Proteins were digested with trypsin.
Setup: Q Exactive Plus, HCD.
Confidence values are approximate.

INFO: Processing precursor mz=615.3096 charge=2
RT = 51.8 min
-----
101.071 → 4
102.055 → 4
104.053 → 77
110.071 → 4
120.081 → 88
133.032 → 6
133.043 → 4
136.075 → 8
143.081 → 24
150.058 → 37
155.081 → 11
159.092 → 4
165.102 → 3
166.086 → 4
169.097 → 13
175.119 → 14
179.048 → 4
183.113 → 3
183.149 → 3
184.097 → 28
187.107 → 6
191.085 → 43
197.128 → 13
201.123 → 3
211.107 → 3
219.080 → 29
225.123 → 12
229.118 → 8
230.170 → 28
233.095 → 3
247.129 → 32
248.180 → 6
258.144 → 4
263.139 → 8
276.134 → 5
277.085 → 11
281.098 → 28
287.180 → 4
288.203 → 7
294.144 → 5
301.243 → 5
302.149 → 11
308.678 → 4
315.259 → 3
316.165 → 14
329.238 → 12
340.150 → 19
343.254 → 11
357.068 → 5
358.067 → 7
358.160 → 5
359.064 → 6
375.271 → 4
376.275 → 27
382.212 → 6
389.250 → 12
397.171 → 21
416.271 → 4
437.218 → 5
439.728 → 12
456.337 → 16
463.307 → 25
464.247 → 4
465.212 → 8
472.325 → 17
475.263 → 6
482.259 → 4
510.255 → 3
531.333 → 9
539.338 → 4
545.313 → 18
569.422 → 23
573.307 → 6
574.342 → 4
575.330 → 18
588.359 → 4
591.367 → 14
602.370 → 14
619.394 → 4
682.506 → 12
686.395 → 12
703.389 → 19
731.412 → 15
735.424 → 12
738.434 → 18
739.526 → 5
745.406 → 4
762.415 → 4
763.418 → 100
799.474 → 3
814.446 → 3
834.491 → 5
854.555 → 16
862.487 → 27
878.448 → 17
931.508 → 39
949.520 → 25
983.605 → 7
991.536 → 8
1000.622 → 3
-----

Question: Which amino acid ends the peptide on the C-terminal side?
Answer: Methionine, M.

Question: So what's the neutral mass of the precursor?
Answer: The m/z less the proton mass (1.00728), all multiplied by 2, is 1228.605 Da.

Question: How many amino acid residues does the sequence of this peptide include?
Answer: 9 amino acid residues.

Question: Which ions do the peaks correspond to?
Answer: 102.055 [imm E] | 104.053 [imm M] | 120.081 [imm F] | 150.058 [y1] | 230.170 [tag ion] | 281.098 [y2] | 301.243 [a1] | 329.238 [b1] | 416.271 [b2] | 545.313 [b3] | 735.424 [a5] | 745.406 [b5-H2O] | 763.418 [b5] | 834.491 [a6] | 862.487 [b6] | 931.508 [b7-H2O] | 949.520 [b7]

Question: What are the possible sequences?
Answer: [TMT6plex]-VSEAFVSMM [99%]

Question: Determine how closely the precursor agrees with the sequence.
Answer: Referenced to the computed m/z of 615.3090, the error is +1.0 ppm.

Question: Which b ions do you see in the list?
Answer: b1, b2, b3, b5, b6 and b7.

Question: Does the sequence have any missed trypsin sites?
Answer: Zero missed sites.